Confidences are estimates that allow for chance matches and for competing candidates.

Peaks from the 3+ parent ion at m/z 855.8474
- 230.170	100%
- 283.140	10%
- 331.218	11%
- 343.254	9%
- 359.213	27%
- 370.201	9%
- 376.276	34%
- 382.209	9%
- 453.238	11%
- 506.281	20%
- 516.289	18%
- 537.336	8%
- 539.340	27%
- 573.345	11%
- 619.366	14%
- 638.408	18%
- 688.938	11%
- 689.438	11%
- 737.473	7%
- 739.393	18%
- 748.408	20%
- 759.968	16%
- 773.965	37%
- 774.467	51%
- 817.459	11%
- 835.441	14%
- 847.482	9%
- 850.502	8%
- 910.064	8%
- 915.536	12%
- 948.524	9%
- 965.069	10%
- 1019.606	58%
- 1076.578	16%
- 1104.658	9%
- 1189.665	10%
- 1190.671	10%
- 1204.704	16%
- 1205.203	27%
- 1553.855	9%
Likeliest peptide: (tmt)-EFIESLQLK(tmt)PGQVVYK(tmt) [secure, 99%]
Molecular formula: C112[13C]12H200N23[15N]3O31
Calculated monoisotopic mass: 2564.5186 Da
Mass error: +0.7 ppm
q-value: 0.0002
Annotated peaks:
- 230.170	100% "intact tag"
- 283.140	10% "internal PGQ"
- 331.218	11% "a1"
- 343.254	9% "none"
- 359.213	27% "b1"
- 370.201	9% "none"
- 376.276	34% "y1"
- 382.209	9% "internal PGQV"
- 453.238	11% "none"
- 506.281	20% "b2"
- 516.289	18% "none"
- 537.336	8% "none"
- 539.340	27% "y2"
- 573.345	11% "none"
- 619.366	14% "b3"
- 638.408	18% "y3"
- 688.938	11% "y8++"
- 689.438	11% "y8++ M+1"
- 737.473	7% "y4"
- 739.393	18% "none"
- 748.408	20% "b4"
- 759.968	16% "none"
- 773.965	37% "b9++"
- 774.467	51% "b9++ M+1"
- 817.459	11% "none"
- 835.441	14% "b5"
- 847.482	9% "none"
- 850.502	8% "none"
- 910.064	8% "none"
- 915.536	12% "none"
- 948.524	9% "b6"
- 965.069	10% "none"
- 1019.606	58% "y7"
- 1076.578	16% "b7"
- 1104.658	9% "none"
- 1189.665	10% "b8"
- 1190.671	10% "b8 M+1"
- 1204.704	16% "none"
- 1205.203	27% "none"
- 1553.855	9% "none"

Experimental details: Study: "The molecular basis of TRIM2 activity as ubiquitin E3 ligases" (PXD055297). The study covers Homo sapiens and Mus musculus. Proteolysis: trypsin. The peptide ions were fragmented by HCD.